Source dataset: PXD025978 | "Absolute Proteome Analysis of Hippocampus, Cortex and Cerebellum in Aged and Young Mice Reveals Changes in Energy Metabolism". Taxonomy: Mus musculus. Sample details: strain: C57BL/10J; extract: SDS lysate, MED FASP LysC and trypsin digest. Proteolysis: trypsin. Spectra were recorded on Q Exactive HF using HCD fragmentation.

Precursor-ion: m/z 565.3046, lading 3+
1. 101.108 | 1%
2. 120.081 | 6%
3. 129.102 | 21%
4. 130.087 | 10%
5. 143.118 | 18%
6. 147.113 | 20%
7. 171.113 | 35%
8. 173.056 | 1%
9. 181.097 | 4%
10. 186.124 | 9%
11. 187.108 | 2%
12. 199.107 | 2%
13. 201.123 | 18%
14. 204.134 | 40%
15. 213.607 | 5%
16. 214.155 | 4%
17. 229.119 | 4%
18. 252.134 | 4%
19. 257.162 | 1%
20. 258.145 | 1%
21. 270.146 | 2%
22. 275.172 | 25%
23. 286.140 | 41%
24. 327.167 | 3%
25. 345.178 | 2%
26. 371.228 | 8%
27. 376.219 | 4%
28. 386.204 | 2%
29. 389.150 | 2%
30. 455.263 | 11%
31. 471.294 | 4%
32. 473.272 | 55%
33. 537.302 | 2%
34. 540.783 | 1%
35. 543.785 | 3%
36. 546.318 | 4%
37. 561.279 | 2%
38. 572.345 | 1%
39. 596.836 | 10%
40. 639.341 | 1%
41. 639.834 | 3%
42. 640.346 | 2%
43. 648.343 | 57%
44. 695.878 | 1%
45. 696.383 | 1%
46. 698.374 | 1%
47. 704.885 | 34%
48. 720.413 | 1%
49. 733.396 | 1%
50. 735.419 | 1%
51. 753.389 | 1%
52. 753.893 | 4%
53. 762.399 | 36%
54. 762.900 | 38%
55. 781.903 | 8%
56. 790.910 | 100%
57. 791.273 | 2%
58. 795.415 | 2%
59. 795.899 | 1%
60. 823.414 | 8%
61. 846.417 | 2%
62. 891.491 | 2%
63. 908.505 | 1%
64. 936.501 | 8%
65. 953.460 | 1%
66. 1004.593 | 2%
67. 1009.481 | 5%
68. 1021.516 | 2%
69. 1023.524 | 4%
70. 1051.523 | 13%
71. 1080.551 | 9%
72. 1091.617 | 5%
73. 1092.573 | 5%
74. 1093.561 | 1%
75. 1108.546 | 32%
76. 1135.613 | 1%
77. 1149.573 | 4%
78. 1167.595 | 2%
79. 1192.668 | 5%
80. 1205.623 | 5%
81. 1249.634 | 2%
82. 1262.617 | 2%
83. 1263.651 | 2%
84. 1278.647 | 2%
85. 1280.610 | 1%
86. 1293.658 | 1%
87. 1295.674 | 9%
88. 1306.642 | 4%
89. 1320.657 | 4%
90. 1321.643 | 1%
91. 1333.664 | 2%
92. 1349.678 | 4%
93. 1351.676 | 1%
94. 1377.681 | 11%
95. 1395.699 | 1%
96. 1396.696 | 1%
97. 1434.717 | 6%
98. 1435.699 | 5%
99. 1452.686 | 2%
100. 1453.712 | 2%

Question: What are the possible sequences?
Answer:
1) LGDICTSLRYVPTAGK, 99%

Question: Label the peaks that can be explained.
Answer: imm. K (101.108); y1-H2O (129.102); y1-NH3 (130.087); a2 (143.118); y1 (147.113); b2 (171.113); int(GD) (173.056); int(PT-H2O) (181.097); y2-H2O (186.124); y2-NH3 (187.108); int(PT) (199.107); int(SL) (201.123); y2 (204.134); int(DI) (229.119); int(PTA-H2O) (252.134); y3-H2O (257.162); a3 (258.145); int(PTA) (270.146); y3 (275.172); b3 (286.140); int(PTAG) (327.167); y4 (376.219); int(GDIC) (389.150); y5-H2O (455.263); y5 (473.272); y10 2+ (546.318); y6 (572.345); y11 2+ (596.836); y12-H2O 2+ (639.341); y12-NH3 2+ (639.834); y12 2+ (648.343); y13-H2O 2+ (695.878); y13-H2O 2+ 13C (696.383); y13 2+ (704.885); y14-H2O 2+ (753.389); y14 2+ (762.399); y14 2+ 13C (762.900); y15-H2O 2+ (781.903); y15 2+ (790.910); y9 (1004.593); y10 (1091.617); y11 (1192.668); y12-NH3 (1278.647); y12 (1295.674)

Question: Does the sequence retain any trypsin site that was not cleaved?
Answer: 1, after R9.

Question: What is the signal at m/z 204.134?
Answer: m/z 204.134 is labelled y2, which refers to the last 2 residues (GK), charge 1+.